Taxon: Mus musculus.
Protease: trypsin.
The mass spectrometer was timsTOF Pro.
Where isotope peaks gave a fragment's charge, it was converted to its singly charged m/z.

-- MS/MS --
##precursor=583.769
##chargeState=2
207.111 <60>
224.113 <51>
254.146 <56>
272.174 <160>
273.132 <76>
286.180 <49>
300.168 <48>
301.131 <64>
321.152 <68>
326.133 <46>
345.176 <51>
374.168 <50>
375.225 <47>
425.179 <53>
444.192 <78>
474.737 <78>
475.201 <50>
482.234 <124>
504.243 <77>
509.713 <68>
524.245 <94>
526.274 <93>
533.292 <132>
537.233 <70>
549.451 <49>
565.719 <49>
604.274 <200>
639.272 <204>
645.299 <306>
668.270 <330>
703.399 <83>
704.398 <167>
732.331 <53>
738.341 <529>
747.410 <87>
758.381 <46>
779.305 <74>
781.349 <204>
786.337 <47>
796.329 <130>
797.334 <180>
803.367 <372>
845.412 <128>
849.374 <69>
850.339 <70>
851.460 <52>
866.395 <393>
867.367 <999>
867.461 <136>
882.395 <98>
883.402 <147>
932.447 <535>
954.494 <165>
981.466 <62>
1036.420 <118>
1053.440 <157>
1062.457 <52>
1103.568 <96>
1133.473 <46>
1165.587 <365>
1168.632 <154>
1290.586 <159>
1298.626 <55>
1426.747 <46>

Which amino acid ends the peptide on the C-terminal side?
Lysine (K)

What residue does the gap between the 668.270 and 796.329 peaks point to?
Taking the difference yields 128.059, in agreement with glutamine (Q), residue mass 128.059.

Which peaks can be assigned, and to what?
537.23 y4; 668.27 y5 +M; 796.33 y6 +Q; 867.37 y7 +A; 1053.44 y8 +W; 300.17 b2 +LW; 345.18 y3-CH4SO; 604.27 y5-CH4SO; 732.33 y6-CH4SO; 779.31 y6-NH3; 803.37 y7-CH4SO; 850.34 y7-NH3; 425.18 y7-H2O(2+); 1036.42 y8-NH3; 482.23 b4-NH3; 272.17 a2

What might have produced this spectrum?
1. LWAQMQM(ox)DK: fairly high

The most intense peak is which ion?
Assignment for m/z 867.367: y7, i.e. the last 7 residues (AQMQMDK), charge 1+.

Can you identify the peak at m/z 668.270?
The peak at m/z 668.270 comes from y5, that is, the last 5 residues (MQMDK), charge 1+.

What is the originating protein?
Ran-binding protein 3 (Ranbp3, Q9CT10), residues 383 to 391.